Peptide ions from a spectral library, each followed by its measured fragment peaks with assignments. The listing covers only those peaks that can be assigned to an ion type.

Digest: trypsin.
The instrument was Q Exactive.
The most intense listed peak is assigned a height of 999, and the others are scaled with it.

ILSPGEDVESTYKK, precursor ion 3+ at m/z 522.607
129.102/999 (y1-18);
130.086/154 (y1-17);
136.076/241 (imm. Y);
147.113/182 (y1);
199.180/725 (a2);
224.103/101 (internal SPG-18);
227.175/293 (b2);
242.113/100 (internal SPG);
257.197/48 (y2-18);
275.207/167 (y2);
284.124/176 (internal PGE);
302.099/73 (internal GED);
371.154/54 (internal SPGE);
399.150/306 (internal PGED);
438.271/106 (y3);
498.216/62 (internal PGEDV);
539.319/83 (y4);
626.352/229 (y5);
626.807/192 (y11^2);
737.380/60 (y6-18);
755.393/190 (y6);
854.463/135 (y7);
969.492/148 (y8);
1098.531/84 (y9);
1155.551/219 (y10)
ID confidence: high, 99%